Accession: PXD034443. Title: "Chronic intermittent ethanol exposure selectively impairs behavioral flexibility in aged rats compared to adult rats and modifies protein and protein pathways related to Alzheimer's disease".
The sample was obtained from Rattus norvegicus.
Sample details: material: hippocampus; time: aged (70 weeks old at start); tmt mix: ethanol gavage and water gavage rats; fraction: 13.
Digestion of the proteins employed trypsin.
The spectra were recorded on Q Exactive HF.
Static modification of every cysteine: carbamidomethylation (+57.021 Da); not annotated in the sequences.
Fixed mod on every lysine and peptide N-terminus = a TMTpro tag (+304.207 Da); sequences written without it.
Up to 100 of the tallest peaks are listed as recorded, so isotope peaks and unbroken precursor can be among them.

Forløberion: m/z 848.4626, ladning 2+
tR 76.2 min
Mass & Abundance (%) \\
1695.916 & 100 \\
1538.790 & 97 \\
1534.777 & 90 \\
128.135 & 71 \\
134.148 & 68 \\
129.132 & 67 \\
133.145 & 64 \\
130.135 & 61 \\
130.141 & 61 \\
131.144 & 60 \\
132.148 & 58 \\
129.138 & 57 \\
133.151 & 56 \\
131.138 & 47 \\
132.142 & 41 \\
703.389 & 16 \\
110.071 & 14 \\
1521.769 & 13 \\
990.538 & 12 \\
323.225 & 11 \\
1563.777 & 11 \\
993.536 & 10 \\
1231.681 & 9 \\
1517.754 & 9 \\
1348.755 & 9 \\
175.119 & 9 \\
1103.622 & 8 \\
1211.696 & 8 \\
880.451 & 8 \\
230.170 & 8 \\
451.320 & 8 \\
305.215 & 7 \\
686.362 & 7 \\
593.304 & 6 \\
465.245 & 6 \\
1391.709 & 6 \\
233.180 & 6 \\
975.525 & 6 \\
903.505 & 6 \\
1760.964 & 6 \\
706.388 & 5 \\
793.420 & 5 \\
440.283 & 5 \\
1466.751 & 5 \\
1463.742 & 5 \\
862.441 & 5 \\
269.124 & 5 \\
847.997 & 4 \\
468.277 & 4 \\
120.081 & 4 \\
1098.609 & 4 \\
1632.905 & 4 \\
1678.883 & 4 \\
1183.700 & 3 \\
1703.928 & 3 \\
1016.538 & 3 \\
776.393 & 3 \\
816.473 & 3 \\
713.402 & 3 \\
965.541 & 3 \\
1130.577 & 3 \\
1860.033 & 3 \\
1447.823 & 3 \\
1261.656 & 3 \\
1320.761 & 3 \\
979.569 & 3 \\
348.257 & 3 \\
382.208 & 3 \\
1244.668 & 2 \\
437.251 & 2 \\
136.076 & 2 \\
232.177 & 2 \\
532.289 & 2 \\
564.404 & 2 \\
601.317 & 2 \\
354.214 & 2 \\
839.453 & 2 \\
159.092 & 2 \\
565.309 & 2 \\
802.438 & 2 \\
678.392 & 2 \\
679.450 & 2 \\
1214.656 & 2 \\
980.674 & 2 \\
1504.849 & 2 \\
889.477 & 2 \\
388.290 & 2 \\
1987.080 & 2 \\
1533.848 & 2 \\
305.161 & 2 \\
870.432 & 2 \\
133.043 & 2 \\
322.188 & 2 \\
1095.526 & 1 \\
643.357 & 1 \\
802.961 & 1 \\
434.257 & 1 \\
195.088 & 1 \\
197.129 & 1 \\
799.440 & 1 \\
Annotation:
precursor+: 1695.916
reporter: 128.135
reporter: 134.148
reporter: 129.132
reporter: 133.145
reporter: 130.135
reporter: 130.141
reporter: 131.144
reporter: 132.148
reporter: 129.138
reporter: 133.151
reporter: 131.138
reporter: 132.142
y6+: 703.389
y9+: 990.538
b6+: 993.536
y11+: 1231.681
y1+: 175.119
y10+: 1103.622
b5+: 880.451
whole tag: 305.215
y6-NH3+: 686.362
b2+: 593.304
b1+: 465.245
b6-H2O+: 975.525
y8+: 903.505
b3+: 706.388
b4+: 793.420
b5-H2O+: 862.441
internal PGN: 269.124
immonium F: 120.081
b4-NH3+: 776.393
y7+: 816.473
a6+: 965.541
b8-NH3+: 1130.577
b9+: 1261.656
internal LPGN: 382.208
a1+: 437.251
y4-NH3+: 532.289
precursor-H2O++: 839.453
a2+: 565.309
a3+: 678.392
y11-NH3+: 1214.656
y2-NH3+: 305.161
immonium C(cam): 133.043
y2+: 322.188
y7-NH3+: 799.440
Interpretation: CQLSSLPGNIFR
Certainty: 99%
Other candidates: none
Modifications: only the fixed ones
Chemical formula: C68[13C]7H123N19[15N]2O21S
Intensity explained: 71%
From protein: Reticulon-4 receptor-like 2 (Rtn4rl2, Q80WD1)
Protein positions: 141-152
Taxon: Rattus norvegicus
Stretches of unproven order: P7-N9